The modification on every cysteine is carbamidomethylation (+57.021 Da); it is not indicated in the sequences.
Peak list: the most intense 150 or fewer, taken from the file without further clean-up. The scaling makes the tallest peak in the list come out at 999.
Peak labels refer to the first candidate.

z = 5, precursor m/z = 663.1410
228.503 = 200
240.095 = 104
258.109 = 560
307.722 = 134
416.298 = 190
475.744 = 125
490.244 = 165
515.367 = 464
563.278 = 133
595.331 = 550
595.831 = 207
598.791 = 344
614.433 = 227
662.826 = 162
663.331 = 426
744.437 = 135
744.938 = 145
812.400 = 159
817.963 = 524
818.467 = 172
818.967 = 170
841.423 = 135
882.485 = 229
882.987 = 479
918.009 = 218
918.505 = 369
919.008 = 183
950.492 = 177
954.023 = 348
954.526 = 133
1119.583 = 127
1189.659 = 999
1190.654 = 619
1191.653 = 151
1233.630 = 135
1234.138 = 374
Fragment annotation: b3-18 at 258.109 | y5^2+ at 307.722 | y3 at 416.298 | y4 at 515.367 | y10^2+ at 595.331 | y10^2+ iso1 at 595.831 | y5 at 614.433 | y13^2+ at 744.437 | y13^2+ iso1 at 744.938 | y14^2+ at 817.963 | y14^2+ iso1 at 818.467 | y14^2+ iso2 at 818.967 | y15^2+ at 882.485 | y15^2+ iso1 at 882.987 | y16^2+ at 918.009 | y16^2+ iso1 at 918.505 | y16^2+ iso2 at 919.008 | y10 at 1189.659 | y10 iso1 at 1190.654 | y10 iso2 at 1191.653
Top candidate: STSSTPSAKPMAEMAAEFGLKPAEYDVVLKR - strong, 90%
PTMs: none; Chemical formula: C145H235N37O47S2; Precursor mass error: +3.3 ppm; Intensity explained: 67%; Cleavages seen: 8 of 30; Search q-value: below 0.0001; Protein match: Phosphoribosylformylglycinamidine synthase subunit PurL (purL, Q9A5F0); Protein's organism: Caulobacter vibrioides

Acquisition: Sample: Caulobacter vibrioides. Enzyme: trypsin. Data were collected with HCD fragmentation on Q Exactive Plus.